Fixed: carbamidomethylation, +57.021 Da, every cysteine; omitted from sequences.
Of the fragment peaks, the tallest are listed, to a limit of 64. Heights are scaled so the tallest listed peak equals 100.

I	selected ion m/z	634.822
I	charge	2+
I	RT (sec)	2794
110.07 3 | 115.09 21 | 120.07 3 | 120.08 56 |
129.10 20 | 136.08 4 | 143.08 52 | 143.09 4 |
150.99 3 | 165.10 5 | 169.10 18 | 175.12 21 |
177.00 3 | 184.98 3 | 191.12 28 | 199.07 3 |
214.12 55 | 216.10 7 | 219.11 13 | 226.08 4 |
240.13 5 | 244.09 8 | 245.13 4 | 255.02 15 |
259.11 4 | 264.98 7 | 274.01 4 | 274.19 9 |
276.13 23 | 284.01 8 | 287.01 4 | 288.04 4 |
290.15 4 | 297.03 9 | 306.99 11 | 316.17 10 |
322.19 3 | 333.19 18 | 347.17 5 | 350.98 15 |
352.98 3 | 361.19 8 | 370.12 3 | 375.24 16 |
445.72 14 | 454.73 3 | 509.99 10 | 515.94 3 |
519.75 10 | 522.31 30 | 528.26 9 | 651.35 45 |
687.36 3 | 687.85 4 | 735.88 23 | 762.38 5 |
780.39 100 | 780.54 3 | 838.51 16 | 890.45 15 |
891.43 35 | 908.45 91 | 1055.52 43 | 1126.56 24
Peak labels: {"y1": 175.12, "y2": 274.19, "y3": 375.24, "y4": 522.31, "y5": 651.35, "y6": 780.39, "y7": 908.45, "y7++": 454.73, "y8": 1055.52, "y8++": 528.26, "y9": 1126.56, "b2": 143.08, "b3": 214.12, "b4": 361.19, "y6-H2O": 762.38, "y7-H2O": 890.45, "y7-NH3": 891.43, "y7-H2O++": 445.72, "y8-NH3++": 519.75, "a2": 115.09, "a4": 333.19, "int AF-CO": 191.12, "int AF": 219.11, "int FQ": 276.13, "int AAF": 290.15, "int AFQ": 347.17, "immonium F": 120.08}
Top candidate: AAAFQEEFTVR
Probability: 99%
Modifications: none
Chemical formula: C57H85N15O18
Calculated monoisotopic mass: 1267.6197 Da
Protein's organism: Homo sapiens
Precursor neutral mass: 1267.629 Da
Residues the ladder does not order: none

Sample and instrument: Source species: Homo sapiens. The spectra were recorded with HCD fragmentation.